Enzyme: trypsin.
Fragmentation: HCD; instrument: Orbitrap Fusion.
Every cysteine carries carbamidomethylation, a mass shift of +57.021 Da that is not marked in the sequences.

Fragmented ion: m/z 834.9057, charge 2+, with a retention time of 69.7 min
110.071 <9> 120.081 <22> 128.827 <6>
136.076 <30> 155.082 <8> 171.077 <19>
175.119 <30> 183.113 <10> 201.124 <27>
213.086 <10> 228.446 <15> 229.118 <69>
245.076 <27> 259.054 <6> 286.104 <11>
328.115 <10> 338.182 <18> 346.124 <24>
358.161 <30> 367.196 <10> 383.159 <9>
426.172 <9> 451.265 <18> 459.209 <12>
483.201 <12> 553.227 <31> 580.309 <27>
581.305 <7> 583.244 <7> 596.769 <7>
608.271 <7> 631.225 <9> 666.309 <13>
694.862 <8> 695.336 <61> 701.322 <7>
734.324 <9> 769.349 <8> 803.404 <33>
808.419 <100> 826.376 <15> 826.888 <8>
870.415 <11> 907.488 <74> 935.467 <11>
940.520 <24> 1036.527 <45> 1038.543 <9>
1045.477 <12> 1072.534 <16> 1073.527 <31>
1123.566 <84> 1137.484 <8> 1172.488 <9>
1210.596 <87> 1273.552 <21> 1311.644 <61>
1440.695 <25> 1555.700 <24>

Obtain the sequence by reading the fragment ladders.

The precursor has m/z 834.9057 and charge 2+, which gives a neutral mass of 1667.797 Da.

y series | from C-terminus | start H2O + H+ (19.018):
y1 175.119: +156.101 = R
y2 338.182: +163.063 = Y
y3 451.265: +113.083 = L/I
y4 580.309: +129.044 = E
y5 695.336: +115.027 = D
y6 808.419: +113.083 = L/I
y7 907.488: +99.069 = V
y8 1036.527: +129.039 = E
y9 1123.566: +87.039 = S
y10 1210.596: +87.030 = S
y11 1311.644: +101.048 = T
y12 1440.695: +129.051 = E
Last y ion to MH+: 228.11 = a gap (could be D + L/I, or E + V, or M + P, in either order)

b-ion ladder, read starting at the N-terminus, from a single proton (1.007):
b2 229.118: +228.111 = a gap (could be D + L/I, or E + V, or M + P, in either order)
b3 358.161: +129.043 = E
b4 459.209: +101.048 = T

These steps get as far as <228.111>ETSSEVLDELYR, leaving the gaps open. L stands for leucine or isoleucine, which have the same mass.

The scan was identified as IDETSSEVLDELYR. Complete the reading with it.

- ID: calculated 228.111, observed 228.111
Total: 1667.789 Da calculated, 1667.797 Da from the precursor.

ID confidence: 99%
What each peak is:
- y1, 175.119
- y2, 338.182
- y3, 451.265
- y4, 580.309
- y5, 695.336
- y6, 808.419
- y7, 907.488
- y8, 1036.527
- y9, 1123.566
- y10, 1210.596
- y11, 1311.644
- y12, 1440.695
- y13, 1555.700
- b2, 229.118
- b3, 358.161
- b4, 459.209
- y13-18^2+, 769.349
- a2, 201.124
- internal-DE, 245.076
- internal-DET-18, 328.115
- internal-DET, 346.124
- imm(Y), 136.076